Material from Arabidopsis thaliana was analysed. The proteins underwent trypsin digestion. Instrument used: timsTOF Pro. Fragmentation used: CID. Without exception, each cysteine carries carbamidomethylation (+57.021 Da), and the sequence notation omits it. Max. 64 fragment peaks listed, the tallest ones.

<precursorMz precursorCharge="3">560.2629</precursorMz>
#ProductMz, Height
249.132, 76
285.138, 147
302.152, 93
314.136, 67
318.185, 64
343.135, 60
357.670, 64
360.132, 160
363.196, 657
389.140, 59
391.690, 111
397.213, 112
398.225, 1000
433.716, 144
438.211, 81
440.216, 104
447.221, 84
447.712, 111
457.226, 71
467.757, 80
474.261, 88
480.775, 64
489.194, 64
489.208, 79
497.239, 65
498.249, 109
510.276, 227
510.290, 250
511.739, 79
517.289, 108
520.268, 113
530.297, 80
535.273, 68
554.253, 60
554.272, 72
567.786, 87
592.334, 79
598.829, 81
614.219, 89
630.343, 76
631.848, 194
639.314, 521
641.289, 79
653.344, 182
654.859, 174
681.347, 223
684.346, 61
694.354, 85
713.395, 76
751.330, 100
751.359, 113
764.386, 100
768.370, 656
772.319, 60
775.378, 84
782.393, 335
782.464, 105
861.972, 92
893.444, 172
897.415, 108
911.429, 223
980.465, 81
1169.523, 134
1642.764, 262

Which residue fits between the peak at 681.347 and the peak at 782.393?
A residue mass of 101.048, that of threonine (T), matches the observed gap of 101.046.

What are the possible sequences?
FHLPGETEEEFSTR
Match confidence: 0.99

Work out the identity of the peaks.
398.23 -> b3, 363.20 -> y3, 768.37 -> y6, 639.31 -> y5, 782.39 -> b7, 510.28 -> y4, 681.35 -> b6, 911.43 -> b8, 653.34 -> a6, 285.14 -> b2, 1169.52 -> b10, 397.21 -> int. LPGE, 391.69 -> b7^2, 897.42 -> y7, 751.33 -> y6-17, 764.39 -> b7-18, 447.22 -> b8-18^2, 511.74 -> b9-18^2, 641.29 -> y11^2, 554.25 -> prec-18^3